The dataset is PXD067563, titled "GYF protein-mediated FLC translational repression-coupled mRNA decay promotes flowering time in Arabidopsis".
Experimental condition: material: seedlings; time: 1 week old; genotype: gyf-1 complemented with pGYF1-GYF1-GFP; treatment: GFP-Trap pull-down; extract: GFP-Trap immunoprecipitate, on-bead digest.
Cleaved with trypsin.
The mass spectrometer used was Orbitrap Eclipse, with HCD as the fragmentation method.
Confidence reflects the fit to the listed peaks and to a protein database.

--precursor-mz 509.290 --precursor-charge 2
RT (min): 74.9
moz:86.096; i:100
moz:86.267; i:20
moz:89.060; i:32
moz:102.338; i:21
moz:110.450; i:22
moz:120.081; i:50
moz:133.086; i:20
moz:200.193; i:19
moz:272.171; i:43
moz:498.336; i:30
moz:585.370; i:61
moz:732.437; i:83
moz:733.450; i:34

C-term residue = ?
Arginine (R)

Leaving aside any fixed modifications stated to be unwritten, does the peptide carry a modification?
No, none to report.

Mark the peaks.
86.096: immonium L/I | 732.437: y6 | 585.370: y5 | 120.081: immonium F | 272.171: y2 | 498.336: y4

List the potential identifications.
  DGLFSLLPR	0.99

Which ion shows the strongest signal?
The peak at m/z 86.096 is assigned to immonium L/I, which represents the immonium ion of leucine or isoleucine.